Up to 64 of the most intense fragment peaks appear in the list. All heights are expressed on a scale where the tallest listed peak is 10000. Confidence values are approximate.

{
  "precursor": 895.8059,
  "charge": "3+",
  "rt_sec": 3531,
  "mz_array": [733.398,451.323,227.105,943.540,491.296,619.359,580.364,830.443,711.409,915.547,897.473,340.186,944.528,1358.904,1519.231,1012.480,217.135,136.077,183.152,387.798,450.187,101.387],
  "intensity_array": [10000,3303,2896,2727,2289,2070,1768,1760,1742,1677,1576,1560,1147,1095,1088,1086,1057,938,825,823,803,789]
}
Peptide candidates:
1. [+304.2071]-WQNPIPFPELFDGEMEK[+304.2071], 0.99
Mods: a TMTpro tag on the N-terminus and a TMTpro tag on K17 | Molecular formula: C113[13C]14H187N23[15N]4O34S | Monoisotopic mass: 2684.3806 Da | Error: +5.7 ppm | Share of listed intensity explained: 78% | Cleavages seen: 9 of 16 | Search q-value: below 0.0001 | Protein match: Cxx1c protein (Rtl8c, Q9D6I0) | Location: 22-38
Labelled peaks: 227.105: int(PE) | 340.186: int(PEL) | 451.323: y1 | 491.296: b1 | 580.364: y2 | 619.359: b2 | 711.409: y3 | 733.398: b3 | 830.443: b4 | 897.473: y5 | 915.547: a5 | 943.540: b5

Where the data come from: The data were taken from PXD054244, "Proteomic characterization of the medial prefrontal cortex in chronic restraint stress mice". The analysed material came from Mus musculus. Conditions of this sample: material: medial prefrontal cortex. The sample was digested using trypsin. The data come from Orbitrap Fusion Lumos.